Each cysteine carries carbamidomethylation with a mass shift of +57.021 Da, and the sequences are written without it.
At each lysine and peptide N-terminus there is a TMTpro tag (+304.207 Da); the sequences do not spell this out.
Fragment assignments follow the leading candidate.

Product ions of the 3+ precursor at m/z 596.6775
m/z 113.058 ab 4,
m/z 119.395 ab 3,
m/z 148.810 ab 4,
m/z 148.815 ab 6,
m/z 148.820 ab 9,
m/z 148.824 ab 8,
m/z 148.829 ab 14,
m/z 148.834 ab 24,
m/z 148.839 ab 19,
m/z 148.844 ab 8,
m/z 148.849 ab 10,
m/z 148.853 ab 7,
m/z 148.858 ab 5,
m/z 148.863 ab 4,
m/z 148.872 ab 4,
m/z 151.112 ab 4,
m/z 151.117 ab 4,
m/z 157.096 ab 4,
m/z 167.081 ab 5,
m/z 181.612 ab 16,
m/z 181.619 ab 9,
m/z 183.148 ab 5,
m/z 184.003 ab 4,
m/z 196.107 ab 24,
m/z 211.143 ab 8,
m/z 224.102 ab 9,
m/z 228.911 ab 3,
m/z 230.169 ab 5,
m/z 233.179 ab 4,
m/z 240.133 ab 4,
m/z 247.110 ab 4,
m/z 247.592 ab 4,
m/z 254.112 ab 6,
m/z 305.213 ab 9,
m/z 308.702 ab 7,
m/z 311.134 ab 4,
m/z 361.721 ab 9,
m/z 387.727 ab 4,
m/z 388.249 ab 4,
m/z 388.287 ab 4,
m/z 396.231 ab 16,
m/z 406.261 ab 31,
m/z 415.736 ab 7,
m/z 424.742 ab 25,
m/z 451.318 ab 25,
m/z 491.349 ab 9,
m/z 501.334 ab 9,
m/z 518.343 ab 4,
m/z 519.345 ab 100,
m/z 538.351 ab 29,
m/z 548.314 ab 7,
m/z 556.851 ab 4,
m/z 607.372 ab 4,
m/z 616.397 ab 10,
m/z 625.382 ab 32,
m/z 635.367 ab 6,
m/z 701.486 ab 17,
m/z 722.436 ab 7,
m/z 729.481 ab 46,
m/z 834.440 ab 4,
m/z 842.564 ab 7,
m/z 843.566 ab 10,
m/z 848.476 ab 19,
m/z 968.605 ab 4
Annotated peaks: 451.318 y1 +K, 538.351 y2 +S, 625.382 y3 +S, 722.436 y4 +P, 361.721 y4^2, 406.261 b1 +T, 519.345 b2 +I, 616.397 b3 +P, 729.481 b4 +I, 842.564 b5 +I, 607.372 y3-H2O, 396.231 y5-H3PO4^2, 848.476 y6-H3PO4, 424.742 y6-H3PO4^2, 501.334 b2-H2O, 968.605 b7-H3PO4, 491.349 a2, 701.486 a4, 183.148 int(IP-CO), 211.143 int(IP), 305.213 whole tag
Possible identities:
1. TIPIIGS[Phospho]PSSK - 99%
Modified residues: phosphorylation on S7
Elemental formula: C65[13C]14H137N14[15N]4O25P
Calculated monoisotopic mass: 1787.0091 Da
Error: +0.9 ppm
From protein: Protein FAM13A (FAM13A, O94988)
Peptide ends: one end was not made by the enzyme
Order not fixed by the main ion series: G6-S7

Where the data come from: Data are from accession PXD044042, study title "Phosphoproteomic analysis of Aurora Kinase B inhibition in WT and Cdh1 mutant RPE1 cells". Origin (species): Homo sapiens. Sample details: strain: RPE1; material: cells; tmt mix: wild type and Cdh1 mutant, barasertib and untreated. Peptides were produced with trypsin as the protease. The fragmentation method was HCD, and the measurements were made on Orbitrap Eclipse.